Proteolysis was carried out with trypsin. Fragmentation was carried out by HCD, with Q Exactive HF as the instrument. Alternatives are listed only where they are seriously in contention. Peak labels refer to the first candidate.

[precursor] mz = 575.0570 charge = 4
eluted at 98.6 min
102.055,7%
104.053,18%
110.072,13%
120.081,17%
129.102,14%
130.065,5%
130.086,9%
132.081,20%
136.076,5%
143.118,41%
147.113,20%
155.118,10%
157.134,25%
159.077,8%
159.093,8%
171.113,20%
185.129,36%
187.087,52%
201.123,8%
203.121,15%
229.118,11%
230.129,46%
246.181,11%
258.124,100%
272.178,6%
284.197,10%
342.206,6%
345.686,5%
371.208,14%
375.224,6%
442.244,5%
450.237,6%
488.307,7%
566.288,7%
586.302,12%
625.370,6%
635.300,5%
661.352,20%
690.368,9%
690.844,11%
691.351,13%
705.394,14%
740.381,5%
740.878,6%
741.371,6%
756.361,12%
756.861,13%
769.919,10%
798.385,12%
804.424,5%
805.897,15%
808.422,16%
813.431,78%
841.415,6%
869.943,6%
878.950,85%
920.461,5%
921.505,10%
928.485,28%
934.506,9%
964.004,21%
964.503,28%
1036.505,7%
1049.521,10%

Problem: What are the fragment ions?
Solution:
102.06	imm. E
104.05	imm. M
110.07	imm. H
129.10	y1-H2O
130.09	y1-NH3
143.12	internal AV-CO
147.11	y1
157.13	internal IA-CO
159.09	imm. W
171.11	internal AV
185.13	internal IA
201.12	internal EV-CO
229.12	internal EV
230.13	a2
246.18	y2
258.12	b2
284.20	internal IAV
342.21	internal LEV
371.21	b3
375.22	y3
442.24	b4
488.31	y4
586.30	y15³⁺
625.37	y5
705.39	y12²⁺
741.37	b7-H2O
769.92	y13²⁺
804.42	y14-H2O²⁺
813.43	y14²⁺
869.94	y15-H2O²⁺
878.95	y15²⁺
928.49	y16²⁺
964.00	y17²⁺
964.50	y17²⁺+i

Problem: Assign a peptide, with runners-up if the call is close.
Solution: AWIAVMSEAERVSELHLEVK (confidence 99%)

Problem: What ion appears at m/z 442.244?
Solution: At m/z 442.244: b4, corresponding to the first 4 residues (AWIA), charge 1+.

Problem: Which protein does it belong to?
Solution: Protein kinase C and casein kinase substrate in neurons protein 2 (Pacsin2, Q9WVE8), residues 82 to 101.

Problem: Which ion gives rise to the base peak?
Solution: m/z 258.124 corresponds to b2, i.e. the first 2 residues (AW), charge 1+.